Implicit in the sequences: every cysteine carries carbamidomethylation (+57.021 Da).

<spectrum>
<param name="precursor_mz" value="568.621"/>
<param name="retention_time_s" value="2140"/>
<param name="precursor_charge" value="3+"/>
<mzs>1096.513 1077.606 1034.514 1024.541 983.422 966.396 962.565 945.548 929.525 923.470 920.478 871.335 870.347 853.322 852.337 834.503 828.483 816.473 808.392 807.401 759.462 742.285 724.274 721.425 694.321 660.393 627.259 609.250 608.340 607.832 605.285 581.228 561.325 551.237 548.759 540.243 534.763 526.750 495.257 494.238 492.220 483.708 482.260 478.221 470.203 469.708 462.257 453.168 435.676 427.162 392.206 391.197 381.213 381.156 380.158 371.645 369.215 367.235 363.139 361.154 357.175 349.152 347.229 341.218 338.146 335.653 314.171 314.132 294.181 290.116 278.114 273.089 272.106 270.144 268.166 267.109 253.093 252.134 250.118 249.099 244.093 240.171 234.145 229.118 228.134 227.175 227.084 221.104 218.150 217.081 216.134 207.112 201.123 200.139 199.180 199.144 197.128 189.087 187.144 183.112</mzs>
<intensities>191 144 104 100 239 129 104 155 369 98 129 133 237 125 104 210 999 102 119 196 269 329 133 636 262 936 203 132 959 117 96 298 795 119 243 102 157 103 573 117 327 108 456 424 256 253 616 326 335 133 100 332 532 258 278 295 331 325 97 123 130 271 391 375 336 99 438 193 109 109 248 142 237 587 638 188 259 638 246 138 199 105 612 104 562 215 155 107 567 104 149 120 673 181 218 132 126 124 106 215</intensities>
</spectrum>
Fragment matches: nothing assigned
Candidate sequences: no peptide assigned

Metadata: Digestion of the proteins employed trypsin. Acquisition: HCD on Q Exactive.